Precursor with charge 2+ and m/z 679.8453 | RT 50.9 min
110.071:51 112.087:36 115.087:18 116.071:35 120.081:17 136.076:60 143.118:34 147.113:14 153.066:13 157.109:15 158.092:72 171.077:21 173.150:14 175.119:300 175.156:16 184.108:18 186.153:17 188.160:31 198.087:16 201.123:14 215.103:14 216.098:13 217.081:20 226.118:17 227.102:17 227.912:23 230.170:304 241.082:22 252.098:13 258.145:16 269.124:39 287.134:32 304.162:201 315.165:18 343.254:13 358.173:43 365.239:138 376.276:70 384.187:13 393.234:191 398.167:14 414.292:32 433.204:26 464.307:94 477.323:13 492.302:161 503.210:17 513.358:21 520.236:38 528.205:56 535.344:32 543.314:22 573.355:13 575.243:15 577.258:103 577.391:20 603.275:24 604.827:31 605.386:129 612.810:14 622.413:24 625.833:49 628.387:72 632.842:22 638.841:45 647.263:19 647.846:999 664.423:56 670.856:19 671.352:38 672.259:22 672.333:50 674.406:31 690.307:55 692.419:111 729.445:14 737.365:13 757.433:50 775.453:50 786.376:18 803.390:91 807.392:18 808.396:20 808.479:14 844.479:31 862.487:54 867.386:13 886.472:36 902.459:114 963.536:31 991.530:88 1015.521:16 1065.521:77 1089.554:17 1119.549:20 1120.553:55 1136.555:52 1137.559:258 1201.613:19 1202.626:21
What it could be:
1. [TMT6plex]-YVLSM[Oxidation]SEER: 99%
Modified residues: a TMT 6/10/11-plex tag on the N-terminus and oxidation on M5 | Elemental formula: C55[13C]4H96N13[15N]O20S | Monoisotopic mass: 1357.6751 Da | Mass error: +0.7 ppm | Matched intensity: 62% | Bond coverage: 8 of 8 | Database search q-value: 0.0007 | Source protein: Probable ATP-dependent RNA helicase DDX41 (DDX41, Q9UJV9) | Residues: 151-159 | Species: Homo sapiens | Neutral mass: 1357.676 Da | Order not fixed by the main ion series: none
What each peak is: 112.087 [R-NH3 immonium], 136.076 [Y immonium], 157.109 [y1-H2O], 158.092 [y1-NH3], 175.119 [y1], 230.170 [cleaved tag], 287.134 [y2-NH3], 304.162 [y2], 365.239 [a1], 393.234 [b1], 433.204 [y3], 464.307 [a2], 492.302 [b2], 503.210 [y4-NH3], 520.236 [y4], 577.391 [a3], 603.275 [y5-CH4SO], 605.386 [b3], 647.846 [p-CH4SO^2+], 664.423 [a4], 674.406 [b4-H2O], 690.307 [y6-CH4SO], 692.419 [b4], 775.453 [b5-CH4SO], 803.390 [y7-CH4SO], 862.487 [b6-CH4SO], 867.386 [y7], 902.459 [y8-CH4SO], 991.530 [b7-CH4SO]

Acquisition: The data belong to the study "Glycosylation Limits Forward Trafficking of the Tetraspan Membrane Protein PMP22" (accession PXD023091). Taxon: Homo sapiens. Conditions of this sample: strain: HEK293; material: cell lysate; treatment: anti-myc co-immunoprecipitation (PMP22 bait); extract: anti-myc immunoprecipitate; method: TMT 6-plex, MudPIT LC-MS/MS. Digest: trypsin. Peptide fragmentation: HCD.